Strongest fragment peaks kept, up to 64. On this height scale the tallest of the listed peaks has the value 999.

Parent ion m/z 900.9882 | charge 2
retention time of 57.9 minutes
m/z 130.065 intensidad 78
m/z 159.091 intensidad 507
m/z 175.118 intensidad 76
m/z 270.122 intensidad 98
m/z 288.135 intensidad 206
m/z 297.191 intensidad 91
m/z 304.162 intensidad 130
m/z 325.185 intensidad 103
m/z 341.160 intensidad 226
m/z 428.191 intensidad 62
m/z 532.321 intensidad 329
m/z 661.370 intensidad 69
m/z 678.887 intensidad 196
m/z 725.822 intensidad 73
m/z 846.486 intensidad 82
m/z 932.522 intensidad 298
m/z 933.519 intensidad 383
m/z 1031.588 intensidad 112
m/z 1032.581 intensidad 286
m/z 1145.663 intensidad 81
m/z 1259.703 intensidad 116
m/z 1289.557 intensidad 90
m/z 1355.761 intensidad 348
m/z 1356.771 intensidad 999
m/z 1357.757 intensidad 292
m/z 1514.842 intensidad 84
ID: WTASPGGLVSALEPFLR, probability 90%
Modified residues: none
Elemental formula: C84H129N21O23
Monoisotopic mass: 1799.9570 Da
Species: Amycolatopsis mediterranei
Order not shown by the fragments: W1-T2, A3-S4, P5-L8, S10-L12, P14-L16
Annotation:
159.091  imm(W)
1355.761  y13
532.321  y4
932.522  y8
341.160  b3-H2O
288.135  b2
1031.588  y9
325.185  internal PGGL
270.122  b2-H2O
175.118  y1
661.370  y5
428.191  b4-H2O

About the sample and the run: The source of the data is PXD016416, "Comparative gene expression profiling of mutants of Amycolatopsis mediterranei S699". Derived from Amycolatopsis mediterranei S699. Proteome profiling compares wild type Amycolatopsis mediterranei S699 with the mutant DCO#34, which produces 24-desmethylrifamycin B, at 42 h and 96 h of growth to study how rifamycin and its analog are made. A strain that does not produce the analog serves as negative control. Experimental condition: material: cells. Digested with trypsin. Instrument: Q Exactive.